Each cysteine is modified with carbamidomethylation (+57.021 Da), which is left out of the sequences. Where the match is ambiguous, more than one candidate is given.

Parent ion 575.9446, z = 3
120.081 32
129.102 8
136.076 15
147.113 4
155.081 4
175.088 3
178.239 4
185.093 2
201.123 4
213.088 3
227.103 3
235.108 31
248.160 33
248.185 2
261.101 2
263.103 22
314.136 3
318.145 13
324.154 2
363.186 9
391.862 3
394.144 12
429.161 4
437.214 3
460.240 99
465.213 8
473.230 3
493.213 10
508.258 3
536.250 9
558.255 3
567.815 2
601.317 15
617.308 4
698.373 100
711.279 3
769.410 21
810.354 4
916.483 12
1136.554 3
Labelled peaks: 147.11 is y1, 601.32 is y5, 698.37 is y6, 769.41 is y7, 916.48 is y8, 1136.55 is y10, 617.31 is y11²⁺, 263.10 is b2, 394.14 is b3, 493.21 is b4, 810.35 is b7, 129.10 is y1-H2O, 235.11 is a2, 155.08 is int PG, 227.10 is int PE, 318.15 is int PGY, 324.15 is int PPE, 465.21 is int PGYF, 536.25 is int PGYFA, 120.08 is imm(F), 136.08 is imm(Y)
Top hit: DFMVPGYFAPPEVEK
Certainty: 0.99
Calculated monoisotopic mass: 1724.8120 Da
Mass error: -0.0 ppm
Bond coverage: 9 of 14
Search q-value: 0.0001
Neutral mass: 1724.812 Da
Order not shown by the fragments: D1-F2, G6-Y7, P11-E14

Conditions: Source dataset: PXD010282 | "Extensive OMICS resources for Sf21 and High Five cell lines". Species in the dataset: Spodoptera frugiperda and Trichoplusia ni. Sample conditions: strain: High Five; material: cells; extract: tryptic peptides, high pH reversed-phase prefractionated; method: MaxQuant Andromeda peak list, HCD FTMS. The protease here was trypsin. Fragments with a clear isotope pattern were recalculated as singly charged ions.